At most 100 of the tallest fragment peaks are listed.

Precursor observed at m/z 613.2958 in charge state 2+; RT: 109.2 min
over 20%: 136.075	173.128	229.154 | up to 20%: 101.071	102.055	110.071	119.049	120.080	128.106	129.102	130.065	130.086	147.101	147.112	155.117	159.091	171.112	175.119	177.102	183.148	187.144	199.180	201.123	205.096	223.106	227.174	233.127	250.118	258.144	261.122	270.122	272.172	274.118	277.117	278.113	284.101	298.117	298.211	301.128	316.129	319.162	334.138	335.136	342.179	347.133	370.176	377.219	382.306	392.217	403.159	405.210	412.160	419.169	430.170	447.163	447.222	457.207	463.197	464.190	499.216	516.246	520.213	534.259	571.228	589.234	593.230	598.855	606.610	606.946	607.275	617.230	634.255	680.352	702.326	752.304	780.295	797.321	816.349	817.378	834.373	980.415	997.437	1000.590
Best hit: SIGFEWNYPL
P(correct): 98%
PTMs: none
Molecular formula: C60H80N12O16
Monoisotopic mass: 1224.5815 Da
Taxon: Homo sapiens
Peptide ends: one end was not made by the enzyme
Order not shown by the fragments: S1-I2, W6-N7, P9-L10
Fragment ions:
imm(E): 102.055
imm(F): 120.080
imm(Y): 136.075
imm(W): 159.091
int. IG: 171.112
a(2): 173.128
int. GF-CO: 177.102
b(2): 201.123
int. GF: 205.096
y(2): 229.154
int. YP-CO: 233.127
int. NY-CO: 250.118
b(3): 258.144
int. YP: 261.122
int. FE: 277.117
int. NY: 278.113
int. EW-H2O: 298.117
int. WN: 301.128
int. EW: 316.129
int. GFE: 334.138
a(4): 377.219
y(3): 392.217
b(4): 405.210
int. EWN-H2O: 412.160
int. EWN: 430.170
int. IGFE: 447.222
int. FEW: 463.197
int. WNY: 464.190
b(5)-H2O: 516.246
int. GFEW: 520.213
b(5): 534.259
int. EWNY: 593.230
b(6)-H2O: 702.326
b(7): 834.373
b(8)-NH3: 980.415
b(8): 997.437

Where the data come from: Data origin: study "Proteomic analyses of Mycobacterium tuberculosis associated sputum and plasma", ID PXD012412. The study's record names Mycobacterium tuberculosis and Homo sapiens. Proteomic survey of sputum and blood plasma from people with active tuberculosis, latent tuberculosis and healthy individuals, aiming to find biomarkers that distinguish infection outcomes. Sample details: extract: FASP tryptic digest. Proteolysis: trypsin. Spectra from Q Exactive, fragmentation method HCD.